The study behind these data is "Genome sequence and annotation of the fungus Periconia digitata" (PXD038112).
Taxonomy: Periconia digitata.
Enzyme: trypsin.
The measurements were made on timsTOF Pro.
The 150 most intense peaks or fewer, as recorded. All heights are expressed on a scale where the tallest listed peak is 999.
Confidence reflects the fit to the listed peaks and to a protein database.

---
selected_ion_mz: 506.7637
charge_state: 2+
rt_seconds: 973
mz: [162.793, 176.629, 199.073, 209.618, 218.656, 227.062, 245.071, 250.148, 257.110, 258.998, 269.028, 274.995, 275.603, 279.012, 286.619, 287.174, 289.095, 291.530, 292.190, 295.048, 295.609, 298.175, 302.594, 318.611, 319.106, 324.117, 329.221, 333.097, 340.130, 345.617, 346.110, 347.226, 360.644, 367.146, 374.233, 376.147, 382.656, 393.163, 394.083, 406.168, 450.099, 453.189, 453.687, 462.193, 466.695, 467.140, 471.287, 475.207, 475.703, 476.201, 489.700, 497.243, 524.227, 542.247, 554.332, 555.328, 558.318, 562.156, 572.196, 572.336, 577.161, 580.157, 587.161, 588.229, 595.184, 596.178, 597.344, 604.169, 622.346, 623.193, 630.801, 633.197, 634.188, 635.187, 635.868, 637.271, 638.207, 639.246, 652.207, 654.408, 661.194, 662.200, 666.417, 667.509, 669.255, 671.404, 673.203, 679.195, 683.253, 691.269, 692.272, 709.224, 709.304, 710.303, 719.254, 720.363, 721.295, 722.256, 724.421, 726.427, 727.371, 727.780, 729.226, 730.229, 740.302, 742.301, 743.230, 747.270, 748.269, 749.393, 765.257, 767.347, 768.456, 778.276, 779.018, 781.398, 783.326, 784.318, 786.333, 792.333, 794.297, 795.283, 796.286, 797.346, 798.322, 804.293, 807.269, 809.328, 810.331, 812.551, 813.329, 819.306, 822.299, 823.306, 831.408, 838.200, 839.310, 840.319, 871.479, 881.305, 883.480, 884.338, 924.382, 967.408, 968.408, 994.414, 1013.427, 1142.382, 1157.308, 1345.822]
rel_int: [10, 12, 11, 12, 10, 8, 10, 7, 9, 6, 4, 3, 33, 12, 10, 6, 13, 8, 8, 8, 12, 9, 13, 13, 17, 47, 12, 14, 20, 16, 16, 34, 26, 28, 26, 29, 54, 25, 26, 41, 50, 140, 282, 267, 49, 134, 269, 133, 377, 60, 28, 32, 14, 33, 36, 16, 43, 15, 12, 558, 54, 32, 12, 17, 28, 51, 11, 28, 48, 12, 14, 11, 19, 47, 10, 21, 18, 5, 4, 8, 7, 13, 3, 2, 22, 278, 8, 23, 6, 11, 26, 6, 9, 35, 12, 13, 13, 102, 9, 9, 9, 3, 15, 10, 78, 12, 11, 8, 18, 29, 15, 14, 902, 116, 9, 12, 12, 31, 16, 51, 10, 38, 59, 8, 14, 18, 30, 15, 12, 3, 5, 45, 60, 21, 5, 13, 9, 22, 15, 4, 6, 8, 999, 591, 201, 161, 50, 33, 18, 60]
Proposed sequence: EDPVTPNLK
Conf.: 0.99
Alternative assignments: -
Modified residues: none
Mass error: -10.7 ppm
Cleavages seen: 6 of 8
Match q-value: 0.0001
Organism: Periconia digitata
Observed mass: 1011.513 Da
Order not fixed by the main ion series: N7-K9
Fragment matches: 227.06 = b2-H2O | 245.07 = b2 | 298.18 = internal-PVT | 324.12 = b3-H2O | 374.23 = y3 | 471.29 = y4 | 524.23 = b5-H2O | 542.25 = b5 | 554.33 = y5-H2O | 572.34 = y5 | 671.40 = y6 | 768.46 = y7 | 883.48 = y8